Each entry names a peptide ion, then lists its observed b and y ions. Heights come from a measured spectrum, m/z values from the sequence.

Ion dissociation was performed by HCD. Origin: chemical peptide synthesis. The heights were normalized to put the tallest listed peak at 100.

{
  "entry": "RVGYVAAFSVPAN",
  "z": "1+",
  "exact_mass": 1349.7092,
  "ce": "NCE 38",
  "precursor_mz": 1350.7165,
  "mzs": [301.1506,313.1983,476.2616,575.3300,646.3671,717.4042,951.5047,1050.5731,1218.6630],
  "intensities": [100,29,46,40,35,30,88,36,50],
  "label": ["y3+","b3+","b4+","b5+","b6+","b7+","b9+","b10+","b12+"]
}

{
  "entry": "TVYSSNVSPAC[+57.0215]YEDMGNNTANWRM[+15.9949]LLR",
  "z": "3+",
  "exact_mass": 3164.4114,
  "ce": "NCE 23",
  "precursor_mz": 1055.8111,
  "mzs": [175.1190,201.1234,364.1867,451.2187,538.2507,652.2937,731.3726,751.3621,796.8928,838.3941,854.4063,1000.4593,1080.4746,1164.5195,1166.5146,1208.0355,1257.5698,1314.5912,1358.1073,1401.6233,1483.1549],
  "intensities": [5,40,21,8,3,10,4,42,6,14,3,7,7,70,7,100,22,11,11,14,9],
  "label": ["y1+","b2+","b3+","b4+","b5+","b6+","y12++","b7+","y13++","b8+","y14++","y16++","y17++","y19++","b11+","y20++","y21++","y22++","y23++","y24++","y25++"]
}

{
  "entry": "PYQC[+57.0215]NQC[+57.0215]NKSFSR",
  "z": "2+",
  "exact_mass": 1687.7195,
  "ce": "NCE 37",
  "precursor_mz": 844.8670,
  "mzs": [175.1190,261.1234,262.1510,389.1819,409.2194,449.7136,496.2514,624.3464,738.3893,898.4200,1026.4785,1140.5215,1300.5521,1428.6107],
  "intensities": [33,74,27,43,35,19,85,38,32,74,43,76,100,44],
  "label": ["y1+","b2+","y2+","b3+","y3+","y7++","y4+","y5+","y6+","y7+","y8+","y9+","y10+","y11+"]
}

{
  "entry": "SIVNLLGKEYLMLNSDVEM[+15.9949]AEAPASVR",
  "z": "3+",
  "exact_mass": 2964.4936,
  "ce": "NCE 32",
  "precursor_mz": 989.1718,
  "mzs": [175.1190,201.1234,274.1874,300.1918,361.2194,414.2347,432.2565,474.2344,527.3188,529.3093,559.3162,600.3464,615.8583,640.4028,697.4243,729.3890,800.4261,825.5193,838.4580,947.4615,954.5618,1076.5040,1117.6252,1175.5725,1230.7092,1267.6295,1290.5995,1361.7498,1377.6315,1474.8337,1491.6744],
  "intensities": [24,29,7,8,12,12,2,2,17,100,3,66,3,9,4,44,40,5,4,21,10,28,13,9,13,4,9,11,8,4,8],
  "label": ["y1+","b2+","y2+","b3+","y3+","b4+","y4+","y9++","b5+","y5+","b10++","y6+","b11++","b6+","b7+","y7+","y8+","b8+","b15++","y9+","b9+","y10+","b10+","y11+","b11+","b23++","y12+","b12+","y13+","b13+","y14+"]
}

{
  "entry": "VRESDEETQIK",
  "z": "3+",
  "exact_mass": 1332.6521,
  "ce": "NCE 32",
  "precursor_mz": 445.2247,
  "mzs": [147.1128,193.1133,236.6293,245.1552,256.1768,260.1969,294.1428,358.6641,385.2194,388.2554,472.2514,489.3031,587.2784,617.7991,618.3457,716.3210,747.3883,845.3635,862.4153,1074.4698],
  "intensities": [26,1,1,2,13,31,5,1,12,8,23,58,100,3,31,36,8,8,1,2],
  "label": ["y1+","b3++","b4++","y4++","b2+","y2+","b5++","b6++","b3+","y3+","b4+","y4+","b5+","y10++","y5+","b6+","y6+","b7+","y7+","b9+"]
}

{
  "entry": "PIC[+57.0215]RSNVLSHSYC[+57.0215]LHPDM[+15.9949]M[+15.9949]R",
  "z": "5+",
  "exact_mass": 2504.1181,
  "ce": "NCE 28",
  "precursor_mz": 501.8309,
  "mzs": [175.1190,211.1441,264.1416,341.1384,364.6790,388.8696,414.2133,417.8803,447.8510,469.1898,470.7553,493.5373,522.5480,525.5782,546.2252,560.2427,563.2729,584.2167,608.9592,626.3168,627.7568,671.2729,681.2695,728.3508,739.8023,783.3183,787.8638,827.4193,844.4058],
  "intensities": [7,22,3,100,10,23,14,14,5,7,9,9,4,10,11,7,4,7,14,6,18,35,33,7,8,6,13,5,12],
  "label": ["y1+","b2+","b4++","y5++","b6++","b10+++","b7++","b11+++","y10+++","y3+","b8++","y11+++","y12+++","b13+++","y8++","y13+++","b14+++","y4+","b15+++","b11++","y9++","y10++","y5+","b6+","y11++","y12++","b13++","b7+","b14++"]
}

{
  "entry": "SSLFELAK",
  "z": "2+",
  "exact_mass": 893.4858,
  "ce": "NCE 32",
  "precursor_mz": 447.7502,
  "mzs": [147.1128,175.0713,218.1499,288.1554,304.1761,331.2340,360.7182,435.2238,460.2766,564.2664,607.3450,720.4291,807.4611],
  "intensities": [24,37,32,3,2,31,4,1,29,1,100,51,13],
  "label": ["y1+","b2+","y2+","b3+","y5++","y3+","y6++","b4+","y4+","b5+","y5+","y6+","y7+"]
}

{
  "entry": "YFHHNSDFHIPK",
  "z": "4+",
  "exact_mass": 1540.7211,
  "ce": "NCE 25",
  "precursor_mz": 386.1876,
  "mzs": [147.1128,179.1284,224.6026,244.1656,247.6579,293.1320,311.1390,321.1921,350.1535,357.2496,365.5174,378.7056,393.6695,395.8335,411.2037,422.2216,433.5282,448.1979,451.1830,460.2266,465.8792,479.2431,494.3085,524.7172,547.7725,593.2466,616.3020,641.3770,649.7887,699.2997,756.4039,843.4359,901.3588,957.4789,1048.4271],
  "intensities": [27,2,1,100,18,4,5,62,3,27,12,3,3,6,71,8,1,10,29,74,1,8,8,6,31,20,5,7,2,1,3,3,5,2,10],
  "label": ["y1+","y3++","b3++","y2+","y4++","b4++","b2+","y5++","b5++","y3+","y9+++","y6++","b6++","b9+++","y10+++","y7++","b10+++","b3+","b7++","y11+++","b11+++","y8++","y4+","b8++","y9++","b9++","y10++","y5+","b10++","b5+","y6+","y7+","b7+","y8+","b8+"]
}

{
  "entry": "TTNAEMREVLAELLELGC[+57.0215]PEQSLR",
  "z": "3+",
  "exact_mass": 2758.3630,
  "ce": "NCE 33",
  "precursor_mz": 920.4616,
  "mzs": [175.1190,203.1026,288.2030,317.1456,365.1981,375.2350,388.1827,445.2134,503.2936,516.7426,573.2846,608.8032,632.3362,673.3245,729.3890,729.8665,786.4085,850.9298,889.4196,933.4095,946.4411,1032.4779,1059.5251,1145.5619,1188.5677,1216.5990,1301.6519,1345.6416,1414.7358,1458.7257,1543.7784,1700.8524],
  "intensities": [6,3,3,2,3,6,2,5,8,6,10,15,3,35,51,14,4,3,33,5,100,12,28,15,25,11,10,29,3,12,2,4],
  "label": ["y1+","b2+","y2+","b3+","y6++","y3+","b4+","y7++","y4+","b9++","b10++","b11++","y5+","b12++","y6+","b13++","b14++","b15++","y7+","b8+","y8+","b9+","y9+","b10+","y10+","b11+","y11+","b12+","y12+","b13+","y13+","b15+"]
}

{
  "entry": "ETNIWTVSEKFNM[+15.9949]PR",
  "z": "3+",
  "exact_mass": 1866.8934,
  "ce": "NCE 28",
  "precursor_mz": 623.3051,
  "mzs": [175.1190,231.0975,272.1717,345.1405,404.7104,458.2245,512.7477,533.2501,562.2819,612.8057,680.3185,705.8453,762.3874,808.4134,819.4089,869.9327,937.4560,1024.4880,1123.5564],
  "intensities": [1,5,5,8,1,3,17,4,18,53,10,100,12,6,20,4,4,12,3],
  "label": ["y1+","b2+","y2+","b3+","y6++","b4+","y8++","y4+","y9++","y10++","y5+","y11++","y12++","y6+","y13++","y14++","y7+","y8+","y9+"]
}

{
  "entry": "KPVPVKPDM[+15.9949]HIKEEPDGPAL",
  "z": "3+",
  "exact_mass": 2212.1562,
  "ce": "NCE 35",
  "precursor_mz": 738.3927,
  "mzs": [132.1019,203.1390,226.1550,300.1918,325.2234,357.2133,422.2762,521.3446,569.2930,573.3104,629.8525,649.4396,758.4213,822.9425,861.5193,871.4689,928.9824,944.9773,955.4731,957.4931,1258.6976],
  "intensities": [13,7,23,34,100,15,3,10,20,3,6,9,5,9,10,6,4,5,8,14,3],
  "label": ["y1+","y2+","b2+","y3+","b3+","y4+","b4+","b5+","y6+","b10++","b11++","b6+","b13++","b14++","b8+","b15++","b16++","y17++","y9+","b17++","b11+"]
}